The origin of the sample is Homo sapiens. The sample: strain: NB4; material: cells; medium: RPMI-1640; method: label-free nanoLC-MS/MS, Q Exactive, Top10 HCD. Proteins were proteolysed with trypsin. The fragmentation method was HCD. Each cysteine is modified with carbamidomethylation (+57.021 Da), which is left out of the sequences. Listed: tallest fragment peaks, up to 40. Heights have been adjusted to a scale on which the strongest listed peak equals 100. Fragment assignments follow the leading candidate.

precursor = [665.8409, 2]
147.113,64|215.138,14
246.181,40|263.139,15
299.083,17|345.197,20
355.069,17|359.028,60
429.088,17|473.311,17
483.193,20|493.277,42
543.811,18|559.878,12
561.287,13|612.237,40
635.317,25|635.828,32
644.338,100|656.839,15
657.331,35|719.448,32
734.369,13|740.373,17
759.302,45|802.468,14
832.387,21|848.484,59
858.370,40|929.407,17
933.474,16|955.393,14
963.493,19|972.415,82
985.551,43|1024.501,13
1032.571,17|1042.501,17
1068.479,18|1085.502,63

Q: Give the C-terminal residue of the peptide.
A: Residue: lysine (K).

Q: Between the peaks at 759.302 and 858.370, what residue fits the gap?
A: Peak-to-peak difference 99.068; matches valine (V), residue mass 99.068.

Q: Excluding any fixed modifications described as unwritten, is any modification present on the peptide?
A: Yes, list carbamylation on the N-terminus.

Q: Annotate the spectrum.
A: 147.113 is y1 +K, 246.181 is y2 +V, 473.311 is y4 +NL, 719.448 is y6 +FV, 848.484 is y7 +E, 985.551 is y8 +H, 493.277 is y8++, 543.811 is y9++ +T, 483.193 is b4, 612.237 is b5 +E, 759.302 is b6 +F, 858.370 is b7 +V, 972.415 is b8 +N, 1085.502 is b9 +L, 955.393 is b8-NH3, 1068.479 is b9-NH3, 656.839 is precursor-H2O++, 657.331 is precursor-NH3++

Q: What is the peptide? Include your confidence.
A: [Carbamyl]-SNTHEFVNLVK [firm]

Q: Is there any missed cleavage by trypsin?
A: Zero missed sites.

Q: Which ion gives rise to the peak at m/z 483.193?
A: Peak at m/z 483.193, assigned b4: the first 4 residues (SNTH), charge 1+.